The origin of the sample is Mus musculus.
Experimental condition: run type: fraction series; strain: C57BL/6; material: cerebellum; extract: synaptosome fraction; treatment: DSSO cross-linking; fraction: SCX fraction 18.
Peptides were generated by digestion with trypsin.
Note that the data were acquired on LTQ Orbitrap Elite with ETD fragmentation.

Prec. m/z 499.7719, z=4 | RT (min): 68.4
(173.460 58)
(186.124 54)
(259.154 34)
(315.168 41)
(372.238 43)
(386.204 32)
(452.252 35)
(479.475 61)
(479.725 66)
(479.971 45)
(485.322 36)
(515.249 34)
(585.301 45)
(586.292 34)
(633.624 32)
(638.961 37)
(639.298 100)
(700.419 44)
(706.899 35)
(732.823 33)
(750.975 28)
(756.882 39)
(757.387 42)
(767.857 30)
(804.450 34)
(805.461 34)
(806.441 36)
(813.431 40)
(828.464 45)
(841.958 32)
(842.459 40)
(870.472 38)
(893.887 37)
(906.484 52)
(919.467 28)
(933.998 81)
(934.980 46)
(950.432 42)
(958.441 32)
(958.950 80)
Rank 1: APEAEAHPVHIQSQLLQK (0.99)
Modifications: none
Monoisotopic mass: 1995.0538 Da
Precursor error: +2.4 ppm
Share of listed intensity explained: 48%
Backbone bonds with an ion: 12 of 17
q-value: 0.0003
Protein: Zinc finger FYVE domain-containing protein 26 (Zfyve26, Q5DU37)
Location: 1110-1127
Organism: Mus musculus
Order not shown by the fragments: A1-P2, H7-V9, H10-I11, S13-Q14
Fragment assignments: {"c2": 186.124, "z2": 259.154, "c3": 315.168, "z3": 372.238, "c4": 386.204, "z4": 485.322, "c5": 515.249, "c11(2+)": 585.301, "c6": 586.292, "z6": 700.419, "c14(2+)": 756.882, "c14(2+) M+1": 757.387, "z14(2+)": 806.441, "c15(2+)": 813.431, "z7": 828.464, "z15(2+)": 841.958, "z15(2+) M+1": 842.459, "z16(2+)": 906.484, "c9": 919.467, "c17(2+)": 933.998}